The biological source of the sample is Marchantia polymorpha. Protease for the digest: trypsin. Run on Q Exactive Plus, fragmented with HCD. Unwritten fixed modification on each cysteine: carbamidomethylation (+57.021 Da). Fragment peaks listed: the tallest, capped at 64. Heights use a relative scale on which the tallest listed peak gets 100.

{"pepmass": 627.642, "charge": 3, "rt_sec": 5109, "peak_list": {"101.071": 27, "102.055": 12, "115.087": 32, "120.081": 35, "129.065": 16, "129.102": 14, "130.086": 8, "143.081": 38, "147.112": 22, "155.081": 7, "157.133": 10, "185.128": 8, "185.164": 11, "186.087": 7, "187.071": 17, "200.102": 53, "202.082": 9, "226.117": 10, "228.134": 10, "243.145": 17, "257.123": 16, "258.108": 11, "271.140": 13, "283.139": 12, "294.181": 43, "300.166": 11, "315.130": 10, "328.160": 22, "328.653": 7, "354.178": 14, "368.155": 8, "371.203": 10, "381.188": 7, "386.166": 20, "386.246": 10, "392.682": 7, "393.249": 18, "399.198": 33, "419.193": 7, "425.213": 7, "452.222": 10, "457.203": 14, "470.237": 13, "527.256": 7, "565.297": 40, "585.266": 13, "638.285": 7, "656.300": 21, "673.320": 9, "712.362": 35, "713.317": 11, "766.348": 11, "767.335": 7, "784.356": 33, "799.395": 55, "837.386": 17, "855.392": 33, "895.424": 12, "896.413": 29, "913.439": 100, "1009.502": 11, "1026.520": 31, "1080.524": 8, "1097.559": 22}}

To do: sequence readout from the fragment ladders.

Precursor m/z 627.642 at 3+ works out to 1879.904 Da neutral mass.

The y ions, taken from the C-terminus, build up from water plus a proton (19.018):
y1 147.112: +128.094 = K
y2 294.181: +147.069 = F
y3 393.249: +99.068 = V
y5 565.297: +172.048 = a gap consistent with D + G
y6 712.362: +147.065 = F
y7 799.395: +87.033 = S
y8 913.439: +114.044 = N
y9 1026.520: +113.081 = L/I
y10 1097.559: +71.039 = A
MH+ - last y ion: 783.35 = a stretch that the mass alone does not identify

Beginning at a proton (1.007), read the b ions from the N-terminus:
b2 143.081: +142.074 = possibly A + A
b3 200.102: +57.021 = G
b4 271.140: +71.038 = A
b5 328.160: +57.020 = G
b6 399.198: +71.038 = A
b7 470.237: +71.039 = A
b8 527.256: +57.019 = G
b9 656.300: +129.044 = E
b10 784.356: +128.056 = Q
b11 855.392: +71.036 = A

Putting the steps together: [142.074 Da]GAGAAGEQALNSF[172.048 Da]VFK. This is not a full sequence. Each L may be isoleucine.

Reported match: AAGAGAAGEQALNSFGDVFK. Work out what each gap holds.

142.074: AA, 142.074 by calculation
172.048: GD, 172.048 by calculation
Its calculated mass is 1879.906 Da, and the precursor gives 1879.904.

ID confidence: confident
Peak identities:
101.071	imm. Q
102.055	imm. E
115.087	a2
120.081	imm. F
129.065	internal AG
129.102	y1-H2O
130.086	y1-NH3
143.081	b2
147.112	y1
157.133	internal AL-CO
185.128	internal AL
186.087	internal GAG
187.071	internal GE
200.102	b3
202.082	internal NS
228.134	internal LN
243.145	a4
257.123	internal AGAG
258.108	internal EQ
271.140	b4
294.181	y2
300.166	a5
315.130	internal GEQ
328.160	b5
371.203	a6
381.188	b6-H2O
386.166	internal AGEQ
393.249	y3
399.198	b6
419.193	internal FGDV
452.222	b7-H2O
470.237	b7
527.256	b8
565.297	y5
638.285	b9-H2O
656.300	b9
712.362	y6
766.348	b10-H2O
767.335	b10-NH3
784.356	b10
799.395	y7
837.386	b11-H2O
855.392	b11
895.424	y8-H2O
896.413	y8-NH3
913.439	y8
1009.502	y9-NH3
1026.520	y9
1080.524	y10-NH3
1097.559	y10